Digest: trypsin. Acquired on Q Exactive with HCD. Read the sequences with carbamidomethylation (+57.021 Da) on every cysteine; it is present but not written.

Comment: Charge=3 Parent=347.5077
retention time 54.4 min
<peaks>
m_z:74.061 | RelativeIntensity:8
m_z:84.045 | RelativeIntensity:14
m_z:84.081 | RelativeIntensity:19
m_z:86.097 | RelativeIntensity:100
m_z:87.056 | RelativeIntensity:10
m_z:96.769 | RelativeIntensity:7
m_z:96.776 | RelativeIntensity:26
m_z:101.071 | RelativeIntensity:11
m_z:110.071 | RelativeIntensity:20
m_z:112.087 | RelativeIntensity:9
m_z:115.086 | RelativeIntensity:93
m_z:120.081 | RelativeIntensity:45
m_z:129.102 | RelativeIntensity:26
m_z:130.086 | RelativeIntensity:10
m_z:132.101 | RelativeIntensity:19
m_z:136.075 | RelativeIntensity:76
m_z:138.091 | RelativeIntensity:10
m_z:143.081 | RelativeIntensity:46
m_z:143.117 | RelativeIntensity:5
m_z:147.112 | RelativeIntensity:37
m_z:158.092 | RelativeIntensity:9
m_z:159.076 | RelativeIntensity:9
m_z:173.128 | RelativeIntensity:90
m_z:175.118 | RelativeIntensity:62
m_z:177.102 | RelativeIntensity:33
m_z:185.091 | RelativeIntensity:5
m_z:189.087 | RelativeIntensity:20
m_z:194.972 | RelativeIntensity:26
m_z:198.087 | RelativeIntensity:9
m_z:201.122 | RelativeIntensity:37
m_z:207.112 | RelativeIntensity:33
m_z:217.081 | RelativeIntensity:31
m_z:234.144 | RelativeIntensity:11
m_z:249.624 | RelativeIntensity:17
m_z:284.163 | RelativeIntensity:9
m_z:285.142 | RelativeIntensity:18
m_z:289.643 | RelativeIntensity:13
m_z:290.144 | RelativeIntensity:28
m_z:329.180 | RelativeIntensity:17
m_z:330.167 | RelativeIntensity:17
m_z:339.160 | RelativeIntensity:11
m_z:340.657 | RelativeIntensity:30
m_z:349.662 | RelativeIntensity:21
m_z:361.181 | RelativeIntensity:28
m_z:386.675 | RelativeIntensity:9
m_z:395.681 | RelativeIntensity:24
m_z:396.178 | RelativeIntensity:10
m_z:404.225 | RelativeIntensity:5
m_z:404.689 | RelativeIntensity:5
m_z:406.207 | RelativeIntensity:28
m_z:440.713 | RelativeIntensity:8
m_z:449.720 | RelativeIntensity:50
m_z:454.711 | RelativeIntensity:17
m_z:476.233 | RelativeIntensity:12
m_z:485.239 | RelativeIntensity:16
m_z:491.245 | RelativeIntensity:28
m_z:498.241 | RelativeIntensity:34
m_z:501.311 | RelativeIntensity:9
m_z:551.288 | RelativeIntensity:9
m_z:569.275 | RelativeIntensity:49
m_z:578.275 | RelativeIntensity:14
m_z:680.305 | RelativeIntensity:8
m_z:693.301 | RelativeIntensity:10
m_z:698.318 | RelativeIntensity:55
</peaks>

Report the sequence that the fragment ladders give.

The precursor, m/z 347.5077 with charge state 3+, has neutral mass 1039.501 Da.

y series, C-terminal end first, starting from the mass of water plus a proton (19.018):
y1 175.118: +156.100 = R
y2 290.144: +115.026 = D
y3 361.181: +71.037 = A
y4 498.241: +137.060 = H
y5 569.275: +71.034 = A
y6 698.318: +129.043 = E
Beyond the last y ion, up to the whole peptide (MH+): 342.19 = a gap that fits R + W (order open)

Partial sequence: [342.19 Da]EAHADR.

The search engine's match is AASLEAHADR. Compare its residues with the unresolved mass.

The gap of 342.19 is AASL, calculated 342.190.
Total: 1039.505 Da calculated, 1039.501 Da from the precursor.

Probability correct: 99%
Interpreted peaks: 84.045 imm. E-H2O; 86.097 imm. L/I; 110.071 imm. H; 112.087 imm. R-NH3; 115.086 a2; 143.081 b2; 158.092 y1-NH3; 159.076 internal AS; 173.128 internal SL-CO; 175.118 y1; 201.122 internal SL; 249.624 y4^2+; 285.142 y5^2+; 290.144 y2; 330.167 internal SLE; 340.657 y6-H2O^2+; 349.662 y6^2+; 361.181 y3; 406.207 y7^2+; 440.713 y8-H2O^2+; 449.720 y8^2+; 476.233 y9-H2O^2+; 485.239 y9^2+; 498.241 y4; 569.275 y5; 680.305 y6-H2O; 698.318 y6